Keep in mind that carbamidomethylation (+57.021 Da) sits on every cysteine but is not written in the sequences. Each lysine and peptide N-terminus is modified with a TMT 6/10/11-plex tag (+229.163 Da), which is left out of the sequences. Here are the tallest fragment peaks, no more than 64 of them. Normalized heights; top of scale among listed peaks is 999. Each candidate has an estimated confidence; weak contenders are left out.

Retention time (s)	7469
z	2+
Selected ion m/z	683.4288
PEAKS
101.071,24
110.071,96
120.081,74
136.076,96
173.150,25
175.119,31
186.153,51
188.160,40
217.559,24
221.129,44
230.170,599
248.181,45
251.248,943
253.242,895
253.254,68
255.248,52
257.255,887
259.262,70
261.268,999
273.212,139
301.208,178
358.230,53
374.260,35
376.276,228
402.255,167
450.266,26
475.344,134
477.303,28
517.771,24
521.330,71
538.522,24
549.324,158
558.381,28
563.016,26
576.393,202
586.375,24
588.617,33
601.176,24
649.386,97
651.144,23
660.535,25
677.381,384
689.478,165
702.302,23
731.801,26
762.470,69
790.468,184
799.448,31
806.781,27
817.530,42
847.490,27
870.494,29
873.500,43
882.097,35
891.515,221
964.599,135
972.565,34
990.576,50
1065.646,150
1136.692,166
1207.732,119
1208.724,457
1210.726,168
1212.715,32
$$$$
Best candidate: ATFQLTVK, probability 0.99
Mods: only the fixed ones
Monoisotopic mass: 1364.8433 Da
Backbone bonds with an ion: 7 of 7
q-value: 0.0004
Observed mass: 1364.843 Da
Fragment annotation: 101.07 (immonium Q) | 120.08 (immonium F) | 230.17 (whole tag) | 273.21 (a1) | 301.21 (b1) | 374.26 (a2) | 376.28 (y1) | 402.26 (b2) | 475.34 (y2) | 521.33 (a3) | 549.32 (b3) | 558.38 (y3-H2O) | 576.39 (y3) | 649.39 (a4) | 677.38 (b4) | 689.48 (y4) | 762.47 (a5) | 790.47 (b5) | 817.53 (y5) | 873.50 (b6-H2O) | 891.52 (b6) | 964.60 (y6) | 972.57 (b7-H2O) | 990.58 (b7) | 1065.65 (y7)

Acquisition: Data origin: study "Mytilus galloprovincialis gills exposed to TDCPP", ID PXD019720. organism=Mytilus galloprovincialis. Conditions of this sample: run type: fraction series; material: gills; mixed conditions: control, solvent control (acetone) and TDCPP 10 µg/L at 7 and 28 days; extract: high pH reversed-phase peptide fraction; fraction: fraction 8. Proteins were subjected to digestion with trypsin. The data come from LTQ Orbitrap Elite.